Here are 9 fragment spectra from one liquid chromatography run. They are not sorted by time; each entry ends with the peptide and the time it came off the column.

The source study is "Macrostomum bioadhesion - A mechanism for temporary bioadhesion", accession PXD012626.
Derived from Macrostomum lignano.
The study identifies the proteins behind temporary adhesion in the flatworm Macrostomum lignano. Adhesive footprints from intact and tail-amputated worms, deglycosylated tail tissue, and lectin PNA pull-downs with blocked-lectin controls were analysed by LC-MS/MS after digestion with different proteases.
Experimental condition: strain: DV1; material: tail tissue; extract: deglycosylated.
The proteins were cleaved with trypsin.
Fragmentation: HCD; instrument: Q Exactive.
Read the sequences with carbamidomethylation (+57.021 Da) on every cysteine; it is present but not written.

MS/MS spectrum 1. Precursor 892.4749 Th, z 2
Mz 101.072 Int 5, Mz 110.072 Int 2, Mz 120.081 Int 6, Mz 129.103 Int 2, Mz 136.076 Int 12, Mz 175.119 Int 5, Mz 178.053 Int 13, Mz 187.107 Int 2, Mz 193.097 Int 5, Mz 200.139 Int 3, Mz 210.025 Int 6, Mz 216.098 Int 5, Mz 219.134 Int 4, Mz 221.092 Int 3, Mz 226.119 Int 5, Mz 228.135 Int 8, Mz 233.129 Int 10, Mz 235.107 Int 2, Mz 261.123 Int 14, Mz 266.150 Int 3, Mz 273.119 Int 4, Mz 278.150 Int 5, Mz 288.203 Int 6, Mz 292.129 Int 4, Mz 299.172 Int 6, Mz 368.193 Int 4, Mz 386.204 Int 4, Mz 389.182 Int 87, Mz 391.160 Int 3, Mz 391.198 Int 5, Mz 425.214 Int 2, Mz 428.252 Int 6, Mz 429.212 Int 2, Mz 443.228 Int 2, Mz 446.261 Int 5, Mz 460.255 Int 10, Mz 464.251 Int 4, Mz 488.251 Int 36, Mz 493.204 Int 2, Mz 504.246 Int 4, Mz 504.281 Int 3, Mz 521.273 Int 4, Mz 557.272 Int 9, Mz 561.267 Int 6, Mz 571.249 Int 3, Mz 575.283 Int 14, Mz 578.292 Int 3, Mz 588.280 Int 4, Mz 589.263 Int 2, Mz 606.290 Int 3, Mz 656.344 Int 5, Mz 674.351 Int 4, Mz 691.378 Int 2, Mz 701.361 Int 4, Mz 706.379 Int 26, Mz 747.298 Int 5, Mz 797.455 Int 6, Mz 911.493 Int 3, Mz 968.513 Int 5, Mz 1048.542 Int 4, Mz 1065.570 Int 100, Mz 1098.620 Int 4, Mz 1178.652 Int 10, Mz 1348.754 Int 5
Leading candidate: GYSQGLLPGGGPPVSELR
Match probability: 99%
What each peak is: y(11)+ = 1065.570, imm Y = 136.076, y(12)+ = 1178.652, y(2)+ = 288.203, y(7)+ = 797.455, int. QGL = 299.172, imm Q = 101.072, a(2)+ = 193.097, y(1)+ = 175.119, y(14)+ = 1348.754, y(10)+ = 968.513, int. SQG = 273.119, b(7)-H2O+ = 701.361, int. SQGL = 386.204, y(11)-NH3+ = 1048.542, b(6)-H2O+ = 588.280, a(6)+ = 578.292, y(9)+ = 911.493, y(4)+ = 504.281, b(2)+ = 221.092, b(6)+ = 606.290, b(6)-NH3+ = 589.263, b(5)+ = 493.204
Retention time: 44.7 min

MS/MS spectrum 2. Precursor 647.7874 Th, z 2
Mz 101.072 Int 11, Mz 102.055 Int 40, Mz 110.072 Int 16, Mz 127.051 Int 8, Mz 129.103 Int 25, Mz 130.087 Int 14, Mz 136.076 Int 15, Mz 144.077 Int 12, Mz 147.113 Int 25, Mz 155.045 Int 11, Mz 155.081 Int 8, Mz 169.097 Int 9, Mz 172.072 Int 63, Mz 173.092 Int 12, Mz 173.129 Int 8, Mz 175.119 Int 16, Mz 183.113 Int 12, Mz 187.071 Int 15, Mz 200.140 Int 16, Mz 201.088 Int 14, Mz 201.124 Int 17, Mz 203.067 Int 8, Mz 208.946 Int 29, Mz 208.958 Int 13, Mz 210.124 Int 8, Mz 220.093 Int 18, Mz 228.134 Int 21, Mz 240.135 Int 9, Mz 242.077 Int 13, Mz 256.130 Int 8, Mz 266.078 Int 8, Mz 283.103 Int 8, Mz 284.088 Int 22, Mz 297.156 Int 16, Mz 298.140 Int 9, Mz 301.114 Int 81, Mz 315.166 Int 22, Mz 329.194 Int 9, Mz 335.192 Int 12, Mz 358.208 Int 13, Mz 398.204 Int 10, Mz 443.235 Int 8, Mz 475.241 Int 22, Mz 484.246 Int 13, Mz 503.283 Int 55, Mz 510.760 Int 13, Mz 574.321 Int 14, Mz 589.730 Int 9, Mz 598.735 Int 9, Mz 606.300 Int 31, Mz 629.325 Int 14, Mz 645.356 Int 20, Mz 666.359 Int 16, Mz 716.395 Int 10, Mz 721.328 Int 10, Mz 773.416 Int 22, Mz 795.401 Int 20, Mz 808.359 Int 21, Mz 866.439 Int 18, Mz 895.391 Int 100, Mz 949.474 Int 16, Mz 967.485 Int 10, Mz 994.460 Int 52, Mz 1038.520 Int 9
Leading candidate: NGEVSSDYNGPR
Match probability: 99%
What each peak is: y(8)+ = 895.391, b(3)+ = 301.114, b(2)+ = 172.072, y(9)+ = 994.460, imm E = 102.055, y(5)+ = 606.300, b(3)-NH3+ = 284.088, y(7)+ = 808.359, y(1)+ = 175.119, imm Y = 136.076, a(2)+ = 144.077, b(2)-NH3+ = 155.045, y(6)+ = 721.328, y(3)+ = 329.194, y(4)+ = 443.235, b(3)-H2O+ = 283.103
Retention time: 23.3 min

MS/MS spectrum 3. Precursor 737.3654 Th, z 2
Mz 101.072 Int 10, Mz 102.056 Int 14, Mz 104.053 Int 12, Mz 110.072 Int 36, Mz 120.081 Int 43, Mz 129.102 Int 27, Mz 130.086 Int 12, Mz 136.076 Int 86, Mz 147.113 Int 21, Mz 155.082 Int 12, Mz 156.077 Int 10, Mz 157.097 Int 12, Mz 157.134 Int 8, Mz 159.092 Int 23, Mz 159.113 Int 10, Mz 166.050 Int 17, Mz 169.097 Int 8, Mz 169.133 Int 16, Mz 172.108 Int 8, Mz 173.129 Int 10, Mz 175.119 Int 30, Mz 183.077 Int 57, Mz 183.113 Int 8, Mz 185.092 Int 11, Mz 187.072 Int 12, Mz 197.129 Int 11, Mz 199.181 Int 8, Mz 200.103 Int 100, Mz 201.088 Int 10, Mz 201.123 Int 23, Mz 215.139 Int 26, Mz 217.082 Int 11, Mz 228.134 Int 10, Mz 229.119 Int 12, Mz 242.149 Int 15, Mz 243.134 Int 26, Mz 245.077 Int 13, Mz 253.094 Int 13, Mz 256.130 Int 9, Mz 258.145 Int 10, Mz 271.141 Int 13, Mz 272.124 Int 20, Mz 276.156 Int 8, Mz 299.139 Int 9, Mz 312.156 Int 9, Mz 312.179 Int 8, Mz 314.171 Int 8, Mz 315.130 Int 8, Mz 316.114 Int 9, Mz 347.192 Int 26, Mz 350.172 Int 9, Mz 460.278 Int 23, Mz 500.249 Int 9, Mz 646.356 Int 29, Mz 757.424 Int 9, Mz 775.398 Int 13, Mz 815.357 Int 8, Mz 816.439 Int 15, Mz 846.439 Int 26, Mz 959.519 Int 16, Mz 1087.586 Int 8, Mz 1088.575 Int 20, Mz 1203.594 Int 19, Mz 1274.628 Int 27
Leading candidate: AQADELAEWLAEK
Match probability: 99%
What each peak is: b(2)+ = 200.103, b(2)-NH3+ = 183.077, y(5)+ = 646.356, y(1)-H2O+ = 129.102, y(11)+ = 1274.628, y(3)+ = 347.192, y(7)+ = 846.439, y(4)+ = 460.278, imm W = 159.092, y(1)+ = 147.113, y(10)+ = 1203.594, y(8)+ = 959.519, imm E = 102.056, b(3)+ = 271.141, y(6)+ = 775.398, y(1)-NH3+ = 130.086, imm Q = 101.072, y(2)-H2O+ = 258.145, int. LAEW = 500.249, int. ADE = 316.114, int. QAD = 315.130, int. ELA = 314.171, y(2)+ = 276.156, a(2)+ = 172.108
Retention time: 52.4 min

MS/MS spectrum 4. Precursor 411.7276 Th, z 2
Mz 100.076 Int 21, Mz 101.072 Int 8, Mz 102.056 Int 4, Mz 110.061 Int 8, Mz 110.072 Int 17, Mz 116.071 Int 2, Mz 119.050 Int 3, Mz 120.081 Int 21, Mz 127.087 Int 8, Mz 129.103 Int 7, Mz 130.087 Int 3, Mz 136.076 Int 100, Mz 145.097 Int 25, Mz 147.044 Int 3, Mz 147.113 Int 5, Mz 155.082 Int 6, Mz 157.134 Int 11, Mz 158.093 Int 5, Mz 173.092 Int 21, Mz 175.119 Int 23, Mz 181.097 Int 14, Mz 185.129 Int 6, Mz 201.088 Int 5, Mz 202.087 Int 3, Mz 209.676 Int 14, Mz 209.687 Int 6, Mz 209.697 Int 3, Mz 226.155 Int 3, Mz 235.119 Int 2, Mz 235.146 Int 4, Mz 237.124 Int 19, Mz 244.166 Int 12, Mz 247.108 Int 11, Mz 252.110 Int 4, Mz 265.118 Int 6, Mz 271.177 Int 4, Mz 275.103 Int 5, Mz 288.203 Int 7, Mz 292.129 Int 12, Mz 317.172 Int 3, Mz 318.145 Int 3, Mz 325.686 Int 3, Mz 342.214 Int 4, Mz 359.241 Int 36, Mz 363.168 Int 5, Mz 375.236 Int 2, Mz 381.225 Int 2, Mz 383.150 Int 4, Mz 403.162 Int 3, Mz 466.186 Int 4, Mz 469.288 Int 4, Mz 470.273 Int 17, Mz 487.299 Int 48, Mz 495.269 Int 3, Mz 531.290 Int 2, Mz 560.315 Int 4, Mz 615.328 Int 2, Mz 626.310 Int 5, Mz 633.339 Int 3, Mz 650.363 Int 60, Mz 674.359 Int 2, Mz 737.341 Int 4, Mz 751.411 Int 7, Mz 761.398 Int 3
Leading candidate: ATYQAIR
Match probability: 99%
What each peak is: imm Y = 136.076, y(5)+ = 650.363, y(4)+ = 487.299, y(3)+ = 359.241, a(2)+ = 145.097, y(1)+ = 175.119, b(2)+ = 173.092, int. TY-CO = 237.124, y(4)-NH3+ = 470.273, int. YQ = 292.129, int. AI-CO = 157.134, int. TY-H2O = 247.108, imm Q = 101.072, y(6)+ = 751.411, y(2)+ = 288.203, b(2)-H2O+ = 155.082, int. TY = 265.118, int. AI = 185.129, y(1)-NH3+ = 158.093, int. YQA = 363.168, y(2)-NH3+ = 271.177, y(3)-NH3+ = 342.214, y(4)-H2O+ = 469.288, b(3)-H2O+ = 318.145, y(5)++ = 325.686, y(5)-NH3+ = 633.339, y(5)-NH3++ = 317.172
Retention time: 22.3 min

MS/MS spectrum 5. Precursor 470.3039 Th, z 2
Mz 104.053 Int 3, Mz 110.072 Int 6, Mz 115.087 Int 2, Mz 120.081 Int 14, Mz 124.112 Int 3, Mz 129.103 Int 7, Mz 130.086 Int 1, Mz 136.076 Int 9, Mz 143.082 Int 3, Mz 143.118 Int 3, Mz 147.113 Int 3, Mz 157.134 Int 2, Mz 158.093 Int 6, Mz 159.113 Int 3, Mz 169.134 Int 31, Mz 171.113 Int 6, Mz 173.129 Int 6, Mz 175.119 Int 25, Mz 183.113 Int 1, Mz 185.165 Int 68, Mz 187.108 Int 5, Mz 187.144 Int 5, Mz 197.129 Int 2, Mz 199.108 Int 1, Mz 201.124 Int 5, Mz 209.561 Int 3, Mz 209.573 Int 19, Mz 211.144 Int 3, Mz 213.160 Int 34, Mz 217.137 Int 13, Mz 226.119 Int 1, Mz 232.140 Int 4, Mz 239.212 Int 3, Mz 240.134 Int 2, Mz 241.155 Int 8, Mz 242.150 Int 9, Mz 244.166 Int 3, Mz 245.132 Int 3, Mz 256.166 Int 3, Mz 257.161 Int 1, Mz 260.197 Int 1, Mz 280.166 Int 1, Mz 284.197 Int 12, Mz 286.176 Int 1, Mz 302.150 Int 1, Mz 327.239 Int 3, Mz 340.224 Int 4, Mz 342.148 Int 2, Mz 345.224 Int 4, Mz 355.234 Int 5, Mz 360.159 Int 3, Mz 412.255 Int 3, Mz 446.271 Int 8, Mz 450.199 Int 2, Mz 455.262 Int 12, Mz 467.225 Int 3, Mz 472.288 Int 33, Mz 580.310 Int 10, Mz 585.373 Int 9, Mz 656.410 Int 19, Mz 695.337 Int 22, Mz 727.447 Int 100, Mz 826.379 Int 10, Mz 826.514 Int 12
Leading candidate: IVAALPTVR
Match probability: 99%
What each peak is: y(7)+ = 727.447, a(2)+ = 185.165, b(2)+ = 213.160, y(4)+ = 472.288, y(1)+ = 175.119, y(6)+ = 656.410, y(4)-NH3+ = 455.262, y(8)+ = 826.514, b(3)+ = 284.197, int. VAA = 242.150, y(5)+ = 585.373, int. VA = 171.113, int. TV-CO = 173.129, y(1)-NH3+ = 158.093, int. TV = 201.124, b(4)+ = 355.234, a(4)+ = 327.239, int. AA = 143.082, int. AAL = 256.166, int. LP = 211.144, int. VA-CO = 143.118, int. AA-CO = 115.087, y(2)-NH3+ = 257.161, int. PT = 199.108, int. TV-H2O = 183.113
Retention time: 35.8 min

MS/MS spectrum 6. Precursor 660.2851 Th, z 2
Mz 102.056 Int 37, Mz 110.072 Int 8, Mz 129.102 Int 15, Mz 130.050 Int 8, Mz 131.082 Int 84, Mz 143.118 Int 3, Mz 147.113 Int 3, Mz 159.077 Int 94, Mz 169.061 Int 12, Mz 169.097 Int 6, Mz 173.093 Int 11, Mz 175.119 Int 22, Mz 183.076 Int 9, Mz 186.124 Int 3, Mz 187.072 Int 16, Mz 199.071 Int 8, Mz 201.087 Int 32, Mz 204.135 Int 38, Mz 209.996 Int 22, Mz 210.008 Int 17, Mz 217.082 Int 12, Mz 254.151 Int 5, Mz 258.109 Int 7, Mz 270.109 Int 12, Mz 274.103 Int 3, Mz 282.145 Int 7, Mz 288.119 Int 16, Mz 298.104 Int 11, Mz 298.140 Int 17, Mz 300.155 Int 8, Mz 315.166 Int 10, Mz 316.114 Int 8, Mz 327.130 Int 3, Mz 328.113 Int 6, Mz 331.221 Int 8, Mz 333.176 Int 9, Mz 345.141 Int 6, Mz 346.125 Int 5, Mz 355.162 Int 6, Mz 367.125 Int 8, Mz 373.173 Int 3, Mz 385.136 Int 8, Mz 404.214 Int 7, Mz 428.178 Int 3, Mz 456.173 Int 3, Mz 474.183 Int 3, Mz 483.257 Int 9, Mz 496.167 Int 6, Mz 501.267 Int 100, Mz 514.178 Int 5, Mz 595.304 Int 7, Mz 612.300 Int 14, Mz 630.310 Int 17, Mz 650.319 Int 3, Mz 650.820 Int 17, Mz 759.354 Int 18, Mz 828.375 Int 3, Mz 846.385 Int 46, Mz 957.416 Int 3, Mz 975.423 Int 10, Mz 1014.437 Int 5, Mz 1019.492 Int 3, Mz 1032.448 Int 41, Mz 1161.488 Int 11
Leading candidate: SAEGESEEPAEGK
Match probability: 99%
What each peak is: y(5)+ = 501.267, b(2)+ = 159.077, a(2)+ = 131.082, y(8)+ = 846.385, y(10)+ = 1032.448, y(2)+ = 204.135, imm E = 102.056, int. AE = 201.087, y(7)+ = 759.354, int. EPA = 298.140, y(6)+ = 630.310, b(3)+ = 288.119, int. EG = 187.072, y(1)-H2O+ = 129.102, y(6)-H2O+ = 612.300, b(3)-H2O+ = 270.109, int. ES = 217.082, int. EG-H2O = 169.061, int. AE-CO = 173.093, int. EGE-H2O = 298.104, y(11)+ = 1161.488, y(3)-H2O+ = 315.166, y(9)+ = 975.423, y(3)+ = 333.176, y(5)-H2O+ = 483.257, int. AE-H2O = 183.076, int. EGE = 316.114, int. ES-H2O = 199.071, y(4)+ = 404.214, int. AEG = 258.109, int. PAEG = 355.162, b(4)+ = 345.141, int. ESE-H2O = 328.113, int. PA = 169.097, int. ESE = 346.125, y(10)-H2O+ = 1014.437, b(5)-H2O+ = 456.173, y(1)+ = 147.113, y(2)-H2O+ = 186.124, int. GES = 274.103, y(9)-H2O+ = 957.416, b(4)-H2O+ = 327.130, b(5)+ = 474.183, y(8)-H2O+ = 828.375
Retention time: 16.0 min

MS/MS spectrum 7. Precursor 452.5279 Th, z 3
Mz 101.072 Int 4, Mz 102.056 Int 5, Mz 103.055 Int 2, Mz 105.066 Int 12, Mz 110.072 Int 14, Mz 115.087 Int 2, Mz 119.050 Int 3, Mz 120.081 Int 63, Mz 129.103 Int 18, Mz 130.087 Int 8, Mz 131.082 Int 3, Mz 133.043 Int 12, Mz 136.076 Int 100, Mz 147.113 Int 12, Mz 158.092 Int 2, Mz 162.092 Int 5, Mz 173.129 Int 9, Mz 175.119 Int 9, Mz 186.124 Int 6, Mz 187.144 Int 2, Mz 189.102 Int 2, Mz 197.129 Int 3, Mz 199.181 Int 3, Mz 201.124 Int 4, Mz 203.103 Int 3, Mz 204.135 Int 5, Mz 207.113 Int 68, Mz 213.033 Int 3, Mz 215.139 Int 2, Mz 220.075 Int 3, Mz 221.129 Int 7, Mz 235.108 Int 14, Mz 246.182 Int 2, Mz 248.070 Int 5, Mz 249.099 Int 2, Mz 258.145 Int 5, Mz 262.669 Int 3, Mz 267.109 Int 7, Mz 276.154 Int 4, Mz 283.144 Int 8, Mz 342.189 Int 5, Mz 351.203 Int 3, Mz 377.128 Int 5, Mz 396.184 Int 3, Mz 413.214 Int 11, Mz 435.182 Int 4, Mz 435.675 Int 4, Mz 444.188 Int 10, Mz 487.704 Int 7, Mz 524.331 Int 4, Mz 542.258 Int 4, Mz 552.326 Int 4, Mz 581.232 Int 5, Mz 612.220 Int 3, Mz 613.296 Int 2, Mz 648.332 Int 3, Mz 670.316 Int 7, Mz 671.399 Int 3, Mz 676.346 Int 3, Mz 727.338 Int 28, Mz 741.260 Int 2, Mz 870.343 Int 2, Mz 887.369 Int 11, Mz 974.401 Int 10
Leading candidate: AYFSCGGAEHEK
Match probability: 99%
What each peak is: imm Y = 136.076, y(3)++ = 207.113, imm F = 120.081, y(7)+ = 727.338, y(1)-H2O+ = 129.103, b(2)+ = 235.108, imm H = 110.072, imm C(cam) = 133.043, y(1)+ = 147.113, y(3)+ = 413.214, y(8)+ = 887.369, y(8)++ = 444.188, y(9)+ = 974.401, y(1)-NH3+ = 130.087, y(6)+ = 670.316, int. EH = 267.109, y(9)++ = 487.704, int. SC = 248.070, y(2)-H2O+ = 258.145, imm E = 102.056, y(8)-NH3++ = 435.675, y(2)+ = 276.154, y(4)+ = 542.258, y(8)-H2O++ = 435.182, int. SC-CO = 220.075, y(3)-NH3+ = 396.184, int. EH-H2O = 249.099, y(5)+ = 613.296, y(8)-NH3+ = 870.343
Retention time: 22.9 min

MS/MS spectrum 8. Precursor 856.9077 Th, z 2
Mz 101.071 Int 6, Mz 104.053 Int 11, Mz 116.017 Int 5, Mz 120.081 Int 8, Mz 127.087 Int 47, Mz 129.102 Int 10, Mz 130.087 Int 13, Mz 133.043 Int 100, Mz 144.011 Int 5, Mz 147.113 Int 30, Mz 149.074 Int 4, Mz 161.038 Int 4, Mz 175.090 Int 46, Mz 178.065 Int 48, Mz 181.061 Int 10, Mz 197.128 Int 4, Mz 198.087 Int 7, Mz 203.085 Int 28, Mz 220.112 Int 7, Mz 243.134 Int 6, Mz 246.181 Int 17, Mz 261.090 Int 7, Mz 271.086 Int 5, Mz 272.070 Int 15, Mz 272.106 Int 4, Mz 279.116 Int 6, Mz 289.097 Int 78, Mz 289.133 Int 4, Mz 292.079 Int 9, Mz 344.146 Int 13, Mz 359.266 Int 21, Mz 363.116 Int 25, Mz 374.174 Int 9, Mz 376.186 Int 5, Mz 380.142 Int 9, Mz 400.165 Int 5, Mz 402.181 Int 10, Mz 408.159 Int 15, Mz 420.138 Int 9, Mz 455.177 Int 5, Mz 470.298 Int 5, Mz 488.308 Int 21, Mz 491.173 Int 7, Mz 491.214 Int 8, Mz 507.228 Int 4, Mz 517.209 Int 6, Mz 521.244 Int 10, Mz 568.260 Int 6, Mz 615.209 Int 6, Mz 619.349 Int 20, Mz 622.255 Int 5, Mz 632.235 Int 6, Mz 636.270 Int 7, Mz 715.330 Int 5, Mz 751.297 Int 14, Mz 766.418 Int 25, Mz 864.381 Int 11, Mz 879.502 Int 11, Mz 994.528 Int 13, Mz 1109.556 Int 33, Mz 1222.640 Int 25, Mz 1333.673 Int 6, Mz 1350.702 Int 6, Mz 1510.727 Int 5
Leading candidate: AMCQLDDIFMELVK
Match probability: 99%
What each peak is: imm C(cam) = 133.043, int. CQ = 289.097, a(2)+ = 175.090, y(9)+ = 1109.556, y(1)+ = 147.113, b(2)+ = 203.085, b(3)+ = 363.116, y(10)+ = 1222.640, y(6)+ = 766.418, y(3)+ = 359.266, y(4)+ = 488.308, y(5)+ = 619.349, y(2)+ = 246.181, int. FME = 408.159, y(8)+ = 994.528, y(1)-NH3+ = 130.087, int. LDD = 344.146, imm M = 104.053, y(7)+ = 879.502, int. IFME = 521.244, int. CQL = 402.181, y(1)-H2O+ = 129.102, int. MC = 292.079, int. MEL = 374.174, int. MCQ = 420.138, int. DDIF = 491.214, imm F = 120.081, int. ME = 261.090, b(4)+ = 491.173, y(11)+ = 1350.702, int. EL = 243.134, y(11)-NH3+ = 1333.673, int. CQLD = 517.209, int. FM = 279.116, imm Q = 101.071, int. DIF = 376.186, y(4)-H2O+ = 470.298, y(12)+ = 1510.727, int. DIFM = 507.228
Retention time: 64.7 min

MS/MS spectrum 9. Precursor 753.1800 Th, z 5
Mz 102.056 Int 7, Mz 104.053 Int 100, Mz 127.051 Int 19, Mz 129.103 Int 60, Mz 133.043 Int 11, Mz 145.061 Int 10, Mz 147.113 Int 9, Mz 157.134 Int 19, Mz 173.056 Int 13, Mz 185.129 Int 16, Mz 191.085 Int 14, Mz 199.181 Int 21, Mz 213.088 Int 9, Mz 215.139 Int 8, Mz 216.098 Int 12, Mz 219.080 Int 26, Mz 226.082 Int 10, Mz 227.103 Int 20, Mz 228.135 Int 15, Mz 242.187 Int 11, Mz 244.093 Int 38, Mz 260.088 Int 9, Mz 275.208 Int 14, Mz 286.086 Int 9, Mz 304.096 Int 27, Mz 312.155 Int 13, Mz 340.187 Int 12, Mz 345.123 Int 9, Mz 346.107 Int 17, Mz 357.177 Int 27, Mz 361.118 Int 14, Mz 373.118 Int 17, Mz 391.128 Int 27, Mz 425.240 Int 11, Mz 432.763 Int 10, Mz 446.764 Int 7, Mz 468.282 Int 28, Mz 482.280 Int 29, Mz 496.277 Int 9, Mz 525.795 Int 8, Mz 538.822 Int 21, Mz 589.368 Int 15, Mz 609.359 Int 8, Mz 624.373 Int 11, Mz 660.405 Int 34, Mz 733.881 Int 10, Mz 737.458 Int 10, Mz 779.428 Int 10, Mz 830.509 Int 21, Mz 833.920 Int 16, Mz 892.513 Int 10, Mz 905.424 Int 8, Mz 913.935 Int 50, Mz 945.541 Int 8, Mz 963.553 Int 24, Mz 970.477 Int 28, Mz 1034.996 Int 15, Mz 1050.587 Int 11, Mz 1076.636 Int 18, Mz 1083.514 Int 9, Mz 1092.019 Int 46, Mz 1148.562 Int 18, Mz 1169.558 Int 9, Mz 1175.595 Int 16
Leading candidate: GDMSPELKPDVLALINEICAEYKDDDGIASNLKK
Match probability: 99%
What each peak is: imm M = 104.053, y(1)-H2O+ = 129.103, y(16)++ = 913.935, y(19)++ = 1092.019, int. NE = 244.093, y(6)+ = 660.405, int. PELK = 468.282, y(17)++ = 970.477, int. INE = 357.177, b(3)+ = 304.096, b(4)+ = 391.128, int. MS = 219.080, y(8)+ = 830.509, int. PE = 227.103, int. LA-CO = 157.134, b(21)++ = 1148.562, b(4)-H2O+ = 373.118, y(15)++ = 833.920, int. LA = 185.129, y(11)+ = 1175.595, y(5)+ = 589.368, int. IN = 228.135, y(18)++ = 1034.996, y(2)+ = 275.208, int. MS-CO = 191.085, int. CAE = 361.118, b(2)+ = 173.056, int. PDV = 312.155, int. NE-CO = 216.098, int. PEL = 340.187, int. LK = 242.187, int. PDVL = 425.240, imm C(cam) = 133.043, int. NE-H2O = 226.082, b(14)++ = 733.881, a(2)+ = 145.061, b(3)-H2O+ = 286.086, y(1)+ = 147.113, int. PD = 213.088, b(11)+ = 1169.558, int. PDVLA = 496.277, y(19)-NH3++ = 1083.514, y(9)+ = 945.541, y(16)-NH3++ = 905.424, int. PDVLAL = 609.359, imm E = 102.056
Retention time: 62.5 min